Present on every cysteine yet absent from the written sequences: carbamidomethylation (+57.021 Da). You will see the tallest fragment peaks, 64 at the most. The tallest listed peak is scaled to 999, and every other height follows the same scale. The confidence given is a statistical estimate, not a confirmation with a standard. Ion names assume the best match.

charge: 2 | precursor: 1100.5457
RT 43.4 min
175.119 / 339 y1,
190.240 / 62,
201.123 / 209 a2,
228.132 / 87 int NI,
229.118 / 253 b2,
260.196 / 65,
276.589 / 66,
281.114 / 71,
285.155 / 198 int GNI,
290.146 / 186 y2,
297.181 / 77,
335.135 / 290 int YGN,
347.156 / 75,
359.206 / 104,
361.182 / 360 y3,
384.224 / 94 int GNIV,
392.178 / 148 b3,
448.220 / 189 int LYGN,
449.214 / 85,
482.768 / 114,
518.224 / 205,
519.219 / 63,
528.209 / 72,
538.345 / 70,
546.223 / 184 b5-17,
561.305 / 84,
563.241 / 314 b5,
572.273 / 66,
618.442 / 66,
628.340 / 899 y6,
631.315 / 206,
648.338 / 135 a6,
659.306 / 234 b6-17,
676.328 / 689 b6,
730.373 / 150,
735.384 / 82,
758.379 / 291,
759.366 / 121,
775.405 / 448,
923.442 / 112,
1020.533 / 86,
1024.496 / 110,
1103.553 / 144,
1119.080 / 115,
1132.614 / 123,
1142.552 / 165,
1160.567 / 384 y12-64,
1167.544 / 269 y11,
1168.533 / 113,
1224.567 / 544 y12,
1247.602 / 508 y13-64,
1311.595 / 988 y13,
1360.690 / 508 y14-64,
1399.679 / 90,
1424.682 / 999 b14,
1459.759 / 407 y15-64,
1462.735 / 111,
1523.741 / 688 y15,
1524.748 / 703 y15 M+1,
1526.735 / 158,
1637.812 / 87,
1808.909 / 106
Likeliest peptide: DLYGNIVLSGGSTM(+15.99)FPGIADR picked at isotope +1
Posterior probability: 75%
Could also be: DLYGNIVLSGGSTMYPGIADR picked at isotope +1 (15%)
Different peptides fit this precursor.

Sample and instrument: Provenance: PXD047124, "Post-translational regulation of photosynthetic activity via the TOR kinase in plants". Organism of origin: Nicotiana benthamiana. Sample conditions: material: leaf. The proteins had been digested by trypsin. Mass spectrometer Q Exactive, fragmentation HCD.